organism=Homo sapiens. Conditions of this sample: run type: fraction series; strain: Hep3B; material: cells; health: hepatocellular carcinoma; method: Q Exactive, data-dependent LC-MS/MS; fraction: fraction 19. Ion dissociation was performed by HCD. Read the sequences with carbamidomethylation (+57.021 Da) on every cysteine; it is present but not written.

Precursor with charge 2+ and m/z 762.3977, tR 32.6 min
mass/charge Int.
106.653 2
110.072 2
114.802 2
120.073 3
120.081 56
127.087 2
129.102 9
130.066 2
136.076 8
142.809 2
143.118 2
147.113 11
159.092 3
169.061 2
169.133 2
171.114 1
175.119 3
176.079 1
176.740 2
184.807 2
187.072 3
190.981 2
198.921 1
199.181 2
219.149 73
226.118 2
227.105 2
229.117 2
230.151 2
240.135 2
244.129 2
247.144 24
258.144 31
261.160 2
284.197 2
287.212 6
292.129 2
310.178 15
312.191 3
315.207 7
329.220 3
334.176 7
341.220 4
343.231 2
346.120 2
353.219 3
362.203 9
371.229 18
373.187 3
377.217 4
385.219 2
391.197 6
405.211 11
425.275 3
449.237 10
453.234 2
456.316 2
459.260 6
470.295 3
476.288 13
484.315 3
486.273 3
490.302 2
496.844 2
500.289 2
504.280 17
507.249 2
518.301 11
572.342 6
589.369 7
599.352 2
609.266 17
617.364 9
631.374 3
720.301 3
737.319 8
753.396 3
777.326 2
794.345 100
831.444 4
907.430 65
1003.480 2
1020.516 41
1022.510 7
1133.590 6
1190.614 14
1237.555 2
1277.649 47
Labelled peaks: 147.113 (y1 +K) | 362.203 (y3 +SQ) | 449.237 (y4 +S) | 609.266 (y5 +C) | 737.319 (y6 +Q) | 794.345 (y7 +G) | 907.430 (y8 +I) | 1020.516 (y9 +L) | 1133.590 (y10 +L) | 1190.614 (y11 +G) | 1277.649 (y12 +S) | 247.144 (b2 +FV) | 334.176 (b3 +S) | 391.197 (b4 +G) | 504.280 (b5 +L) | 617.364 (b6 +L) | 129.102 (y1-H2O) | 258.144 (y2-NH3) | 720.301 (y6-NH3) | 777.326 (y7-NH3) | 1003.480 (y9-NH3) | 373.187 (b4-H2O) | 486.273 (b5-H2O) | 599.352 (b6-H2O) | 219.149 (a2) | 476.288 (a5) | 589.369 (a6) | 753.396 (precursor-H2O++) | 143.118 (internal-GL-CO) | 171.114 (internal-GL) | 226.118 (internal-VSG-H2O) | 244.129 (internal-VSG) | 284.197 (internal-GLL) | 346.120 (internal-GQC) | 371.229 (internal-SGLL) | 120.081 (Imm-F)
Potential peptides:
* FVSGLLIGQCSSQK 0.99
Molecular formula: C66H110N18O21S; Monoisotopic mass: 1522.7814 Da; Backbone bonds with an ion: 11 of 13; Species: Homo sapiens; Neutral mass: 1522.781 Da